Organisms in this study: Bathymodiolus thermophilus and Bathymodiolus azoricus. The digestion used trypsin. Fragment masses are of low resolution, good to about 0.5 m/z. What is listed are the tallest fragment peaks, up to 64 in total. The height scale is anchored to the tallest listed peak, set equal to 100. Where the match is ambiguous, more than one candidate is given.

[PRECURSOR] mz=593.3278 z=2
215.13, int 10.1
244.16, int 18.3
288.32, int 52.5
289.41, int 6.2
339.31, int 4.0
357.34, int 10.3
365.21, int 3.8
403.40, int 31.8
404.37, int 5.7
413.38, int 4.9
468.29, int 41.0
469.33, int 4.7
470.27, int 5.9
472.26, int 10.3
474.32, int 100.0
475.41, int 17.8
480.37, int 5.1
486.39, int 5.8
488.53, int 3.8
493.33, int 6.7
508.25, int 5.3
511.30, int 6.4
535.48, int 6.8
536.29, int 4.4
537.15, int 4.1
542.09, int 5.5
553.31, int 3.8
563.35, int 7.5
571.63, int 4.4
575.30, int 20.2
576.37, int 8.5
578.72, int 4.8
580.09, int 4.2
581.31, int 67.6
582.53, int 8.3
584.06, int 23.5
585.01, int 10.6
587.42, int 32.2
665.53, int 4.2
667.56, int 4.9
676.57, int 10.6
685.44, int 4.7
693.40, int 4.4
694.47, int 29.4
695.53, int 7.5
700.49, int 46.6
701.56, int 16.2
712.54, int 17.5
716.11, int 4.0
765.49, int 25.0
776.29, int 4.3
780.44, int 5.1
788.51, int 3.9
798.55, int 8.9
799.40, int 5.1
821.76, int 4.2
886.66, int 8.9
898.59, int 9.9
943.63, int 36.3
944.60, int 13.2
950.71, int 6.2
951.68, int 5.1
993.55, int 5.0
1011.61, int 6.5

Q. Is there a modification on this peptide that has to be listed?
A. No, none.

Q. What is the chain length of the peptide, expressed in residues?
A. It has 11 residues.

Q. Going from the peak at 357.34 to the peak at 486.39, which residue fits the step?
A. Spacing 129.05 -> glutamate (E), residue mass 129.04.

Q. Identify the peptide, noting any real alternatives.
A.
1. EIGGELLADIR: very strong

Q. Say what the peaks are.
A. a2+ 215.13, y2+ 288.32, b4-H2O+ 339.31, b4+ 357.34, y3+ 403.40, y3+ iso1 404.37, b5-H2O+ 468.29, b5-H2O+ iso1 469.33, y9++ 472.26, y4+ 474.32, y4+ iso1 475.41, b5+ 486.39, b6-H2O+ 581.31, y5+ 587.42, b7-H2O+ 694.47, b7-H2O+ iso1 695.53, y6+ 700.49, y6+ iso1 701.56, b7+ 712.54, b8-H2O+ 765.49, y8+ 886.66, b9+ 898.59, y9+ 943.63, y9+ iso1 944.60, b10-H2O+ 993.55, b10+ 1011.61